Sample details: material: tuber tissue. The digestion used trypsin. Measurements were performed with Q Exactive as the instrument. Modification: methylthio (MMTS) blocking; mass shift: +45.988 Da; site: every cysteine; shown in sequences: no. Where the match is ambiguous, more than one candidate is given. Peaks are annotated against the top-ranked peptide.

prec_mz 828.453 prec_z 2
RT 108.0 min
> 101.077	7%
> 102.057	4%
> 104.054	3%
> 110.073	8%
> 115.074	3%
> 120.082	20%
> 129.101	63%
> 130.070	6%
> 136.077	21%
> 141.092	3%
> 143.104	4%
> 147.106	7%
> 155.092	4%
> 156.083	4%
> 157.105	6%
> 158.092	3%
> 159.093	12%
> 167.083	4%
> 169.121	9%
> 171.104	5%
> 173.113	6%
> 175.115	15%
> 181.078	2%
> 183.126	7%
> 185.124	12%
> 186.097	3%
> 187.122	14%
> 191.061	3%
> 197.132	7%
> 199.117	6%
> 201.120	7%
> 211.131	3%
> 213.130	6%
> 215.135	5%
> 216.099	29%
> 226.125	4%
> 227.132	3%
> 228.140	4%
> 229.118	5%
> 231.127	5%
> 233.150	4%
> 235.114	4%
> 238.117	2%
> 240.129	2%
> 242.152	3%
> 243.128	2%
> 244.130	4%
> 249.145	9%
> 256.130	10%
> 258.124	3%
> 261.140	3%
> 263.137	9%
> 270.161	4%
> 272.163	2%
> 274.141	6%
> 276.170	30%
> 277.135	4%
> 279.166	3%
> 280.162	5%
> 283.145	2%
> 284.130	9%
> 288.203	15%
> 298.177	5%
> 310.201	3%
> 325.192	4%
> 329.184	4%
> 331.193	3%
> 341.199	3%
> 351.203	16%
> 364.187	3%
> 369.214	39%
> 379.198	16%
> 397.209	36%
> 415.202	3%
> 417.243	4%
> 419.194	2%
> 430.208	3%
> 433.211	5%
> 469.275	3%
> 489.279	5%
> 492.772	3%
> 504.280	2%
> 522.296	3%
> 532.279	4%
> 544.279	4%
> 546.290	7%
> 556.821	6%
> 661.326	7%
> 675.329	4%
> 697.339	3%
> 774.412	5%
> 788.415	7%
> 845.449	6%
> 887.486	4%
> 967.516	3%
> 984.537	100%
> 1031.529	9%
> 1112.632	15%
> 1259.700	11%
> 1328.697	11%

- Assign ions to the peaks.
  imm. F: 120.082
y(1)-NH3: 158.092
a(3): 256.130
y(2): 288.203
a(4): 369.214
b(4)-H2O: 379.198
b(4): 397.209
y(3): 417.243
y(8)++: 492.772
b(5): 544.279
y(4): 546.290
y(9)++: 556.821
y(5): 675.329
int PVLEEE: 697.339
y(6): 788.415
y(7): 887.486
y(8)-NH3: 967.516
y(8): 984.537
y(9): 1112.632
y(10): 1259.700

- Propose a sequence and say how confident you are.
  1. [-17.0265]-QATIFKPVLEEELR	99%
Another precursor seems to contribute: TNIPSIWAIGDVTNR (2+, m/z 828.94): b(2) 216.099, b(3) 329.184, y(4) 489.279, y(6) 661.326, y(7) 774.412, y(8) 845.449, y(9) 1031.529, y(12) 1328.697